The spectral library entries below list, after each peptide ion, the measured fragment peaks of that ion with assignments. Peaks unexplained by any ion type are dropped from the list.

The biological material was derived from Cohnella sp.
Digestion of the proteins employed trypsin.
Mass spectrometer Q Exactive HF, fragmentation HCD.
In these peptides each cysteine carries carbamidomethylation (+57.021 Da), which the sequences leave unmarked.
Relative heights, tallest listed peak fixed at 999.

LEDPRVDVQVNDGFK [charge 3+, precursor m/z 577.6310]
101.072 99 imm. Q
102.056 102 imm. E
120.081 702 imm. F
129.103 220 y1-H2O
130.086 84 y1-NH3
147.113 180 y1
215.139 320 a2
243.134 168 b2
351.204 87 y3
358.160 59 b3
468.259 52 int(DPRV)
580.276 62 y5
678.853 96 y12-NH3(2+)
679.345 152 y6
687.364 999 y12(2+)
695.384 39 int(PRVDVQ)
744.879 64 y13(2+)
790.379 42 y7-NH3
807.411 230 y7
809.398 114 y14(2+)
ID confidence: confident

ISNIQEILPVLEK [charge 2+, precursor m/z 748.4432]
129.103 156 y1-H2O
130.086 161 y1-NH3
147.113 235 y1
199.181 769 int(IL-CO)
200.140 380 int(NI-CO)
201.123 145 b2
202.083 174 int(SN)
227.176 368 int(IL)
228.135 240 int(NI)
242.150 108 int(IQ)
276.156 118 y2
297.156 333 b3-H2O
298.140 140 b3-NH3
315.166 847 b3
341.219 529 y6-NH3(2+)
371.193 149 int(IQE)
389.240 224 y3
400.257 326 a4
428.253 236 b4
439.256 117 int(PVLE)
525.813 92 y9-H2O(2+)
585.360 999 y5
685.349 96 b6
698.446 345 y6
798.437 106 b7
811.526 316 y7
940.575 487 y8
1051.607 299 y9-NH3
1068.631 612 y9
ID confidence: confident